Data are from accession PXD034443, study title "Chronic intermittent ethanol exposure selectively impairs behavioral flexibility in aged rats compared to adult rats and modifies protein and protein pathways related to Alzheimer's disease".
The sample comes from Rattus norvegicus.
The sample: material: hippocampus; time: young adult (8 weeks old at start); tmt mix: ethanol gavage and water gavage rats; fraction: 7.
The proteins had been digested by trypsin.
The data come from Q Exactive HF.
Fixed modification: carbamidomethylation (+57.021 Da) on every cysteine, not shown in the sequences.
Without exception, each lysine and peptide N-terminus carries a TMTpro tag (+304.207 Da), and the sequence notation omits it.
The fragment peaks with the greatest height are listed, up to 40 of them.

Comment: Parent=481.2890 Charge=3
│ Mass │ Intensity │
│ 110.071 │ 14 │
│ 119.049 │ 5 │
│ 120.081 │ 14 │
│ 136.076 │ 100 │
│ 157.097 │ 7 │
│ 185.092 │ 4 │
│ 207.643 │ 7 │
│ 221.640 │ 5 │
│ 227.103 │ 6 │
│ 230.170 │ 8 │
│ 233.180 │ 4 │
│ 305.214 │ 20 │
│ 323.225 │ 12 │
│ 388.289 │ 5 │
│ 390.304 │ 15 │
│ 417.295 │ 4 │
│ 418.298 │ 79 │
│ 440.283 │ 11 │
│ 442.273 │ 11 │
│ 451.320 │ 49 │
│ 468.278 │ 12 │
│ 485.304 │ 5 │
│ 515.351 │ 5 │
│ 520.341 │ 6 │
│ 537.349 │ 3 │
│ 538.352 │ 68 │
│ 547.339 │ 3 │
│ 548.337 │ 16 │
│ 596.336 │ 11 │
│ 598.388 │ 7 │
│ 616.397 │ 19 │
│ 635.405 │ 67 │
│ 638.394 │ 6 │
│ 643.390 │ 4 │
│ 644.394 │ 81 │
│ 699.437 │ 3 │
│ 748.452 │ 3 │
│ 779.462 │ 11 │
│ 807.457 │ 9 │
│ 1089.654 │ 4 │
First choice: LPEYPSK
Confidence: high, 99%
PTMs: only the fixed ones
Molecular formula: C55[13C]14H110N10[15N]4O18
Calculated monoisotopic mass: 1440.8474 Da
Precursor mass error: -1.5 ppm
Intensity explained: 75%
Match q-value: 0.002
Taxon: Rattus norvegicus
Observed mass: 1440.845 Da
Residues whose order the peaks leave open: none
Peak assignments: 451.320 y1, 538.352 y2, 635.405 y3, 418.298 b1, 515.351 b2, 644.394 b3, 807.457 b4, 520.341 y2-H2O, 390.304 a1, 616.397 a3, 779.462 a4, 157.097 PS-CO internal, 185.092 PS internal, 227.103 PE internal, 136.076 imm(Y), 305.214 intact tag